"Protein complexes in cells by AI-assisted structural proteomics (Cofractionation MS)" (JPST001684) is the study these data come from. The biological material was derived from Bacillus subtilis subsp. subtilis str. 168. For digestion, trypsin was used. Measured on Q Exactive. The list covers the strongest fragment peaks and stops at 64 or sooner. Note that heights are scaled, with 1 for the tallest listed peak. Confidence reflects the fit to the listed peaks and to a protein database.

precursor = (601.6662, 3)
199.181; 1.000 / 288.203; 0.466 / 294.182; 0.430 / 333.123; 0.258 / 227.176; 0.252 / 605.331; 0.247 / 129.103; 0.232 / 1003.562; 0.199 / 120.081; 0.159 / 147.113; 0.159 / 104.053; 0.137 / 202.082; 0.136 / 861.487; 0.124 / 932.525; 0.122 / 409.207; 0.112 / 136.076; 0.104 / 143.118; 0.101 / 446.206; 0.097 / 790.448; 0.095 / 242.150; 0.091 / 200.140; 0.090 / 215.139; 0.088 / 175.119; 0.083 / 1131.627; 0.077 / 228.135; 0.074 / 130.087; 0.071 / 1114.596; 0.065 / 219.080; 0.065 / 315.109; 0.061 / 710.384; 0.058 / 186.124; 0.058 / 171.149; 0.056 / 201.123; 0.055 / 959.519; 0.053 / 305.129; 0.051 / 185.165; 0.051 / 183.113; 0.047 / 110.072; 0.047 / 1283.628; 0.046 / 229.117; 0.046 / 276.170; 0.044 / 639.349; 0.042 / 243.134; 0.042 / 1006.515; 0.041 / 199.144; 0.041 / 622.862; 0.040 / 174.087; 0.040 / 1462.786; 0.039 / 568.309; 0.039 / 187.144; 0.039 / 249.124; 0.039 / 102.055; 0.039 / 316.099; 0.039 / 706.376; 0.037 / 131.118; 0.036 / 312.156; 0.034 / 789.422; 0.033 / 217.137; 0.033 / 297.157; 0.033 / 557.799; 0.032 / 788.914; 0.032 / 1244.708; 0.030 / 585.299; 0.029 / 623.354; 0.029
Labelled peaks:
- y1 +K, 147.113
- y2 +F, 294.182
- y3 +N[Deamidated], 409.207
- y5 +PV, 605.331
- y7 +GK, 790.448
- y8 +A, 861.487
- y9 +A, 932.525
- y10 +A, 1003.562
- y11 +Q, 1131.627
- y12 +L, 1244.708
- y12²⁺, 622.862
- y14 +SM, 1462.786
- y15²⁺ +N, 788.914
- b2 +II, 227.176
- y1-H2O, 129.103
- y1-NH3, 130.087
- y2-H2O, 276.170
- y11-NH3, 1114.596
- y11-NH3²⁺, 557.799
- b13-H2O²⁺, 639.349
- a2, 199.181
- int(NS-CO), 174.087
- int(GK), 186.124
- int(IN-CO), 200.140
- int(NS), 202.082
- int(SM), 219.080
- int(IN), 228.135
- int(LQ), 242.150
- int(PVN[Deamidated]), 312.156
- int(NSM), 333.123
- int(INSM), 446.206
- Imm-M, 104.053
- Imm-F, 120.081
- y15²⁺ isotope, 789.422
Interpretation: IINSMLQAAAGKPVN[Deamidated]FK
Confidence: confident, 99%
Mods: deamidation on N15
Error: +0.4 ppm
Intensity explained: 71%
Backbone bonds with an ion: 12 of 16
Organism: Bacillus subtilis
Neutral mass: 1801.977 Da
Order taken from the database: S4-M5, G11-K12, P13-V14